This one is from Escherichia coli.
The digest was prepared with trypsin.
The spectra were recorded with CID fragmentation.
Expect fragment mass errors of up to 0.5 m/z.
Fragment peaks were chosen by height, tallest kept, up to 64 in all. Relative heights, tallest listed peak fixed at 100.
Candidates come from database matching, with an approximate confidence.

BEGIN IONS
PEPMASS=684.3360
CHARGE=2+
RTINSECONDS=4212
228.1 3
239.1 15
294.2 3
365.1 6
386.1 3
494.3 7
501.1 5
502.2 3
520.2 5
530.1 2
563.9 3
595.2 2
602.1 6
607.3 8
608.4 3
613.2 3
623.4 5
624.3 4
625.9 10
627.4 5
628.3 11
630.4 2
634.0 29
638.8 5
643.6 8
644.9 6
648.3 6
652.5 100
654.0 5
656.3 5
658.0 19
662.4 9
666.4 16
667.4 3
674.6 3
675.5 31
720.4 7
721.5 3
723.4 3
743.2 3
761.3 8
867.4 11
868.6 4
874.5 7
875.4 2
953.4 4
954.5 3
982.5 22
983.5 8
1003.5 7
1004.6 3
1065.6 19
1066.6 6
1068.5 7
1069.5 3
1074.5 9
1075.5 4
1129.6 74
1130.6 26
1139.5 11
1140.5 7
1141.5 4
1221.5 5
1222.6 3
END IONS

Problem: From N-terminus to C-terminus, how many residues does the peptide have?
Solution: The peptide is 11 residues long.

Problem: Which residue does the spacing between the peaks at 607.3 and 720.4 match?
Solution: The separation is 113.1, consistent with leucine or isoleucine (L/I) at residue mass 113.1.

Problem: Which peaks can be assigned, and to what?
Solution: 294.2 y2, 365.1 y3, 494.3 y4, 607.3 y5, 720.4 y6, 867.4 y7, 982.5 y8, 1129.6 y9, 634.0 y10^2, 239.1 b2, 386.1 b3, 501.1 b4, 648.3 b5, 761.3 b6, 874.5 b7, 1003.5 b8, 1074.5 b9, 1221.5 b10, 675.5 parent-H2O^2, 608.4 y5 13C, 721.5 y6 13C, 868.6 y7 13C, 875.4 b7 13C, 983.5 y8 13C, 1004.6 b8 13C, 1075.5 b9 13C, 1130.6 y9 13C, 1222.6 b10 13C

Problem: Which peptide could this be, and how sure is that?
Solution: THM(+15.99)DFIIEAFK
How sure: very high, 99%